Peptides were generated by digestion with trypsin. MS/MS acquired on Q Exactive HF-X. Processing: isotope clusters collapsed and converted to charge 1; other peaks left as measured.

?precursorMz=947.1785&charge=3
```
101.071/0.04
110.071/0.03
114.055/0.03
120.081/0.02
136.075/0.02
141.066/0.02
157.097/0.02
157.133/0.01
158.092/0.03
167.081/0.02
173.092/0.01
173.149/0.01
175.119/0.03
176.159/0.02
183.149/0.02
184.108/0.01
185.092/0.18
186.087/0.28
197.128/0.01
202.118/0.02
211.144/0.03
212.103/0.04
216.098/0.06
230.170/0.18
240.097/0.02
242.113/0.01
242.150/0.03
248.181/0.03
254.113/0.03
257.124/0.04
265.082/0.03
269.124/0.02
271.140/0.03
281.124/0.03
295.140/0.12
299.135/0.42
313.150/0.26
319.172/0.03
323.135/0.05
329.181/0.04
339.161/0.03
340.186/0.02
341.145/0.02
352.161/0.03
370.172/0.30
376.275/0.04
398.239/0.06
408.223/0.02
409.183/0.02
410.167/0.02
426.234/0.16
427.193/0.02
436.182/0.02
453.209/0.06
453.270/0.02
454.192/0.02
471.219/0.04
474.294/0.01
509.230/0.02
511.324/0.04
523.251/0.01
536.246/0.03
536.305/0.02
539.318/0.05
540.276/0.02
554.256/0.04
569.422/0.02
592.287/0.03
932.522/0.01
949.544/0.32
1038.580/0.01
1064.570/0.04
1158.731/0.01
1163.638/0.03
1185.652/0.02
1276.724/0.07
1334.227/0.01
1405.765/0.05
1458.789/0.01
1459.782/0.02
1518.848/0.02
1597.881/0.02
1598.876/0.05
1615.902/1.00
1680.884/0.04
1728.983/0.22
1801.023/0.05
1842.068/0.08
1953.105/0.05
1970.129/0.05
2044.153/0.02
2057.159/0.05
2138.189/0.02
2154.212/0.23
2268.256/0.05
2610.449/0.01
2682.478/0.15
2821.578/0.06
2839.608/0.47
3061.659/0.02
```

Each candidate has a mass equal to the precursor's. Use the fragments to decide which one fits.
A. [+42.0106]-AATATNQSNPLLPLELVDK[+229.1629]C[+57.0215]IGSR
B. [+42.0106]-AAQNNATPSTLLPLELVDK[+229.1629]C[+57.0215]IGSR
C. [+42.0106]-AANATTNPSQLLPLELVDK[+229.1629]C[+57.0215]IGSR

Option C: [+42.0106]-AANATTNPSQLLPLELVDK[+229.1629]C[+57.0215]IGSR.

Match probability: 0.99
Peaks accounted for: 175.119 -> y1 | 319.172 -> y3 | 592.287 -> y5 | 949.544 -> y6 | 1064.570 -> y7 | 1163.638 -> y8 | 1276.724 -> y9 | 1405.765 -> y10 | 1518.848 -> y11 | 1615.902 -> y12 | 1728.983 -> y13 | 1842.068 -> y14 | 1970.129 -> y15 | 2057.159 -> y16 | 2154.212 -> y17 | 2268.256 -> y18 | 114.055 -> b1 | 185.092 -> b2 | 299.135 -> b3 | 370.172 -> b4 | 471.219 -> b5 | 158.092 -> y1-NH3 | 932.522 -> y6-NH3 | 1597.881 -> y12-H2O | 1598.876 -> y12-NH3 | 1953.105 -> y15-NH3 | 167.081 -> b2-H2O | 281.124 -> b3-H2O | 352.161 -> b4-H2O | 453.209 -> b5-H2O | 454.192 -> b5-NH3 | 554.256 -> b6-H2O | 157.097 -> a2 | 271.140 -> a3 | 173.092 -> internal-AT | 183.149 -> internal-LP-CO | 184.108 -> internal-NP-CO | 186.087 -> internal-AN | 211.144 -> internal-LP | 212.103 -> internal-NP | 216.098 -> internal-TN | 242.150 -> internal-QL | 257.124 -> internal-ANA | 295.140 -> internal-TNP-H2O | 313.150 -> internal-TNP | 329.181 -> internal-SQL | 340.186 -> internal-PLE | 426.234 -> internal-PSQL | 427.193 -> internal-NPSQ | 453.270 -> internal-LPLE | 539.318 -> internal-PSQLL | 101.071 -> Imm-Q | 230.170 -> whole tag